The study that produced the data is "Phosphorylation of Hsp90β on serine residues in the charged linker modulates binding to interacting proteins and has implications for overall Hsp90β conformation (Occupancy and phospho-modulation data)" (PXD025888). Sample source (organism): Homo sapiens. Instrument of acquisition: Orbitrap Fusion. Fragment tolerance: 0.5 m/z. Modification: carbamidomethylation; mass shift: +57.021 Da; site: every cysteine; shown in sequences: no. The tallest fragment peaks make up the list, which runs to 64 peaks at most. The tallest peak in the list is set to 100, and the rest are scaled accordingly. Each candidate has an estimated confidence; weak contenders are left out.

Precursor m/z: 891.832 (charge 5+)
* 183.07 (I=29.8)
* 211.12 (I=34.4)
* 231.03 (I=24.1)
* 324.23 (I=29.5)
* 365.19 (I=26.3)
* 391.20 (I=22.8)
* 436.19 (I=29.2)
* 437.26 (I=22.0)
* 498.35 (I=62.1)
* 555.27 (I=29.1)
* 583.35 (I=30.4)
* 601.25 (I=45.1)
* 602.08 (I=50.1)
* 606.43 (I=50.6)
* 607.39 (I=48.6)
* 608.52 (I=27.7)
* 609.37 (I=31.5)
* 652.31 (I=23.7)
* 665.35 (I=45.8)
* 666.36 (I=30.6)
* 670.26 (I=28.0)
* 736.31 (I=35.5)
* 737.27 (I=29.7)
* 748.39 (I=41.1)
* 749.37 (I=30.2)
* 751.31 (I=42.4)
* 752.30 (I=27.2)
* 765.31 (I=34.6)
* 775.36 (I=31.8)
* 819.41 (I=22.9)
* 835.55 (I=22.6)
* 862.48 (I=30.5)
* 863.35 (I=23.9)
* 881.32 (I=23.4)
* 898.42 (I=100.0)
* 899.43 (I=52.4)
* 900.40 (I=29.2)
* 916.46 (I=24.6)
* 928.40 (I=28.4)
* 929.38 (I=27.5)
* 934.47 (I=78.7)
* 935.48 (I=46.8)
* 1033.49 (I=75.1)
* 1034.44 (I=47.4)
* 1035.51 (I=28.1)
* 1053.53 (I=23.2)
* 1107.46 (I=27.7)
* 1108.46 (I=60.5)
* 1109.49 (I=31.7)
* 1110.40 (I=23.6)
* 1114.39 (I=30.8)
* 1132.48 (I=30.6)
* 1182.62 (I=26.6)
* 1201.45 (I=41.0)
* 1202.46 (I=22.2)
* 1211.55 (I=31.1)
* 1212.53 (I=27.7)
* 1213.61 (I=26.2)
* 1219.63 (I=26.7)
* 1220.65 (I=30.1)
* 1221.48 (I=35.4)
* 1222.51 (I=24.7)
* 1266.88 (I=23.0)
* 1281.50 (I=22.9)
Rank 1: no peptide assigned
Neutral mass: 4454.124 Da